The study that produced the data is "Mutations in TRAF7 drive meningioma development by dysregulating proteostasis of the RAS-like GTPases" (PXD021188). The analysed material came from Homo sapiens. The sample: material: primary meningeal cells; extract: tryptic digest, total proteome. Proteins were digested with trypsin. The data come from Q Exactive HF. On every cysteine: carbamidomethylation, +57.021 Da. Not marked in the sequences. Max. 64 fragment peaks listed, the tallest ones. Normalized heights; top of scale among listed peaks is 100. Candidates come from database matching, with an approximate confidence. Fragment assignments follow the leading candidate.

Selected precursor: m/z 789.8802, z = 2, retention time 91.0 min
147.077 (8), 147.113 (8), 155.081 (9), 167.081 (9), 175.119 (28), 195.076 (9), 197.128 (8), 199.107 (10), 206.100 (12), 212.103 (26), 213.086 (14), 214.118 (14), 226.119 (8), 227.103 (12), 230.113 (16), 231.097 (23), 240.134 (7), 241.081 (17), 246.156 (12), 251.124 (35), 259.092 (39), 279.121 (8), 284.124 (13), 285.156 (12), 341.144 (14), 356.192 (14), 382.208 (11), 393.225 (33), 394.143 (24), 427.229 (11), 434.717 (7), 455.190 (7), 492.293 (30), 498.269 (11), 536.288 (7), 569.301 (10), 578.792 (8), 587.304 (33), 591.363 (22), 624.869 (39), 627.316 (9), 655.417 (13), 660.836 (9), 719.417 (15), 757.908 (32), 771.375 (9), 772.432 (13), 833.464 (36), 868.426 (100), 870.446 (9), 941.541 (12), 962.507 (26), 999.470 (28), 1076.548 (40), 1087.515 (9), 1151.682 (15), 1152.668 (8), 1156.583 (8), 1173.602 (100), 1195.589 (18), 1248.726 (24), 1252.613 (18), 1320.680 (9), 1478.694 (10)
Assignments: 175.119 y1, 212.103 internal PN, 231.097 a2, 241.081 b2-H2O, 246.156 y2, 259.092 b2, 341.144 internal PNE, 393.225 y3, 455.190 internal PNEN, 492.293 y4, 578.792 y10-NH3++, 587.304 y10++, 591.363 y5, 660.836 y11++, 719.417 y6, 833.464 y7, 962.507 y8, 1076.548 y9, 1156.583 y10-NH3, 1173.602 y10, 1320.680 y11
ID: EEFPNENQVVFAR
Reliability: very high, 99%
Mods: none
Chemical formula: C70H103N19O23
Monoisotopic mass: 1577.7474 Da
Precursor mass error: -1.0 ppm
Share of listed intensity explained: 44%
Bonds covered: 11 of 12
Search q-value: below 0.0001
Protein: Endoplasmic reticulum resident protein 44 (ERP44, Q9BS26)
Position in protein: 77-89
Organism: Homo sapiens
Precursor neutral mass: 1577.746 Da
Order taken from the database: none